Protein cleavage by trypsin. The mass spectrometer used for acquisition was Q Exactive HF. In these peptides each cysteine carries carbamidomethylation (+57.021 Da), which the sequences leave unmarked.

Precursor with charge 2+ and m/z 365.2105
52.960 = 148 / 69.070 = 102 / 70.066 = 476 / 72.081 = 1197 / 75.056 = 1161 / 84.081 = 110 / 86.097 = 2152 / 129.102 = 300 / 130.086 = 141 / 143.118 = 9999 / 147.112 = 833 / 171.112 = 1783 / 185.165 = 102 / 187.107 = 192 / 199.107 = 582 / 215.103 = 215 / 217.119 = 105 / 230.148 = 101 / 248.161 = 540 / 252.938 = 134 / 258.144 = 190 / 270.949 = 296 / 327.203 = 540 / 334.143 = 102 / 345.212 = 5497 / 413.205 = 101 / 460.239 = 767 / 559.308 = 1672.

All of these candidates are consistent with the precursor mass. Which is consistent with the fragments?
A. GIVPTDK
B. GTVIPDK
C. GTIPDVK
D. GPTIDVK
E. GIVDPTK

Choice E (GIVDPTK). The matched b and y ions number 4 for A, 2 for B, 1 for C, 1 for D and 6 for E.

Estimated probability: 0.99
Identified fragments: 70.066: imm(P) | 72.081: imm(V) | 84.081: imm(K-NH3) | 86.097: imm(L/I) | 129.102: y1-H2O | 130.086: y1-NH3 | 143.118: a2 | 147.112: y1 | 171.112: b2 | 187.107: VD-CO internal | 199.107: PT internal | 215.103: VD internal | 230.148: y2-H2O | 248.161: y2 | 327.203: y3-H2O | 345.212: y3 | 413.205: VDPT internal | 460.239: y4 | 559.308: y5